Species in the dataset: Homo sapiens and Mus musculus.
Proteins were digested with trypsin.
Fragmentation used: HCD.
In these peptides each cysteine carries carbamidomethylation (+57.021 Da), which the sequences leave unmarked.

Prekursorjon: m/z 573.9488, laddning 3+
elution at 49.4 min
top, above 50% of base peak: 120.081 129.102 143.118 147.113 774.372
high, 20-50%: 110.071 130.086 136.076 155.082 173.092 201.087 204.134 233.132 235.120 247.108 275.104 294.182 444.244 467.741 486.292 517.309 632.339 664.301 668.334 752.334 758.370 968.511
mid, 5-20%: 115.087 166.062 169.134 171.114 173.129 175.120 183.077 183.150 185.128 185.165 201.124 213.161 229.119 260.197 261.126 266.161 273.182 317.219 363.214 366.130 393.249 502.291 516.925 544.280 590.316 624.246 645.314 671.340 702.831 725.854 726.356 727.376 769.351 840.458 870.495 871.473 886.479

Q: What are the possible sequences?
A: (-17.03)-QYDPHKPISYDVFK
Assignment confidence: confident

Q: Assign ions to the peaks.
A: imm. H 110.071; imm. F 120.081; y1-H2O 129.102; y1-NH3 130.086; imm. Y 136.076; y1 147.113; a2 247.108; b2 275.104; y2 294.182; internal-PHK 363.214; internal-SYD 366.130; y3 393.249; y11(3+) 444.244; b5 624.246; b11(2+) 664.301; y5 671.340; b6 752.334; y6 758.370; y8 968.511